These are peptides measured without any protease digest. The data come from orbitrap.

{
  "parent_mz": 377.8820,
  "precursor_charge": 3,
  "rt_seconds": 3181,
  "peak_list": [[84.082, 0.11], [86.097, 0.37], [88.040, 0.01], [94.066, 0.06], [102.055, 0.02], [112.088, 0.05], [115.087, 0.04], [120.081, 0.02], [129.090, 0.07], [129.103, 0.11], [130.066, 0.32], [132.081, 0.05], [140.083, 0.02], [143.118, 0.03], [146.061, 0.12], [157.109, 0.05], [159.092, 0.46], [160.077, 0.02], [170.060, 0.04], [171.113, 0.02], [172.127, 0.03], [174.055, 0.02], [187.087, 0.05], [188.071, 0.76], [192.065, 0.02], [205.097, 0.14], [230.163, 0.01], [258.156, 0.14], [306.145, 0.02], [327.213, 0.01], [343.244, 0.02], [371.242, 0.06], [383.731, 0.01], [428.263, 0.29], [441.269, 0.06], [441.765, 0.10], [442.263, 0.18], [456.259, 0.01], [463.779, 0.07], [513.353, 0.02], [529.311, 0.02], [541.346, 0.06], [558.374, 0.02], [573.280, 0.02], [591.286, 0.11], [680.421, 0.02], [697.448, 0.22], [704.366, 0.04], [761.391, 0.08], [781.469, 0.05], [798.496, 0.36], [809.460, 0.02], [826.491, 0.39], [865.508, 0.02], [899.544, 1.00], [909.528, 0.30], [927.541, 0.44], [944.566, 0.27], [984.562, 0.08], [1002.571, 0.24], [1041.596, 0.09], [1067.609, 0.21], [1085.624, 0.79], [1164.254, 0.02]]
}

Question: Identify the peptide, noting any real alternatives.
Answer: RTLGLRETW [confident, 99%]

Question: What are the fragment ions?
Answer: 205.10 y1; 306.15 y2; 591.29 y4; 704.37 y5; 761.39 y6; 258.16 b2; 371.24 b3; 428.26 b4; 541.35 b5; 697.45 b6; 826.49 b7; 927.54 b8; 187.09 y1-H2O; 573.28 y4-H2O; 680.42 b6-NH3; 809.46 b7-NH3; 909.53 b8-H2O; 230.16 a2; 343.24 a3; 513.35 a5; 798.50 a7; 899.54 a8; 327.21 GLR internal; 456.26 GLRE internal; 86.10 Imm-L/I; 102.06 Imm-E; 112.09 Imm-R-NH3; 159.09 Imm-W

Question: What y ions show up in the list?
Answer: y1, y2, y4, y5 and y6.

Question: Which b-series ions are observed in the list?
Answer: b2, b3, b4, b5, b6, b7 and b8.